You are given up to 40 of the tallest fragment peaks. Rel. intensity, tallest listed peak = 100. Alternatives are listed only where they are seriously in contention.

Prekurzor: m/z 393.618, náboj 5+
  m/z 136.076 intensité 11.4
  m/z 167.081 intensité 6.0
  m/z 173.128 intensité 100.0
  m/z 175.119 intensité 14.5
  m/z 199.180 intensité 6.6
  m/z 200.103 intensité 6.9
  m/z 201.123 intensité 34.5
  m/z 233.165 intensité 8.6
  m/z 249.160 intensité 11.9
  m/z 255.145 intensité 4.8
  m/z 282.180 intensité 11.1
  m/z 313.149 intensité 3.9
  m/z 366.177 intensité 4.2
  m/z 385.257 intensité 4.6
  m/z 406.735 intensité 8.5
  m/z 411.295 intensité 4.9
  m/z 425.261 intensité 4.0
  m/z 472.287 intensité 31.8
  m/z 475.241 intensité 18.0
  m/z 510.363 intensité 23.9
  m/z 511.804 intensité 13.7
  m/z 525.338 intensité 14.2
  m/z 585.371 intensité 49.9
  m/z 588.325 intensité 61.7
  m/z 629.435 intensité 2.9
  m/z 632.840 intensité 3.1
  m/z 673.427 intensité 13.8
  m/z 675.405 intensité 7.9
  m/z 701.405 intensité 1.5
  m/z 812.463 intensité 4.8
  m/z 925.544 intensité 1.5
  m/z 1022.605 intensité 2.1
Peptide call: LSPSQVAQMPLHLHLHR, probability 90%
PTMs: none | Intensity explained: 40% | Bond coverage: 7 of 16 | Source protein: Mitochondrial mRNA pseudouridine synthase Rpusd3 (Rpusd3, Q14AI6) | Protein's organism: Mus musculus | Measured neutral mass: 1963.054 Da | Order not fixed by the main ion series: L1-S2, P3-M9, L13-H14, L15-H16
Marked peaks: a2 at 173.128; y1 at 175.119; b2 at 201.123; int. PSQ at 313.149; y6²⁺ at 406.735; y3 at 425.261; y8²⁺ at 511.804; y10-NH3²⁺ at 632.840; y5 at 675.405; y6 at 812.463; y7 at 925.544; y8 at 1022.605

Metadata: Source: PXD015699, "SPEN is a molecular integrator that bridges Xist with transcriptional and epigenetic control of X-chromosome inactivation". Sample from Mus musculus. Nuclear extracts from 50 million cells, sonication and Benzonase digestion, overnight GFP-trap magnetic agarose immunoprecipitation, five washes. Conditions of this sample: material: nuclear extract; extract: GFP-trap immunoprecipitate. Protease used: trypsin. Acquired on Q Exactive HF-X with HCD.